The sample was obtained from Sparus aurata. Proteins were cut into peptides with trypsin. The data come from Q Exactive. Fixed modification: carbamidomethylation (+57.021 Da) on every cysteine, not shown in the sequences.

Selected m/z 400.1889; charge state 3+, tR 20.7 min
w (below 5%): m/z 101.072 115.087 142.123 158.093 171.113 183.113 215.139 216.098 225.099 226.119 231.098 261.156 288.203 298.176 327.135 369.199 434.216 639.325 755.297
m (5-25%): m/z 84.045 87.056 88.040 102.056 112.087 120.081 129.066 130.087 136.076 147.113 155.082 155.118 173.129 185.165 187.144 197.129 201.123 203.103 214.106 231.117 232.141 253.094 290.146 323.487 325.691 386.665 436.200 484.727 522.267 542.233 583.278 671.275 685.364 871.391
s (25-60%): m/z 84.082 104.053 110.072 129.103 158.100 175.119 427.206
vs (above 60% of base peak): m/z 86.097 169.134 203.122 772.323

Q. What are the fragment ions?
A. 203.122: a2 | 169.134: internal-VP-CO | 772.323: y6 | 175.119: y1 | 104.053: Imm-M | 110.072: Imm-H | 427.206: y3 | 197.129: internal-VP | 386.665: y6²⁺ | 84.045: Imm-E-H2O | 102.056: Imm-E | 542.233: y4 | 871.391: y7 | 231.117: b2 | 436.200: y7²⁺ | 323.487: y8³⁺ | 671.275: y5 | 484.727: y8²⁺ | 290.146: y2 | 173.129: internal-VT-CO | 201.123: internal-VT | 214.106: y3²⁺ | 203.103: internal-TE-CO | 112.087: Imm-R-NH3 | 88.040: Imm-D | 253.094: internal-DH | 225.099: internal-DH-CO | 231.098: internal-TE | 755.297: y6-NH3 | 183.113: internal-VT-H2O | 327.135: y5-H2O²⁺ | 298.176: internal-PVT | 158.093: y1-NH3

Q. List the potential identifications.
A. MVPVTEDHDR
Confidence in the match: high, 99%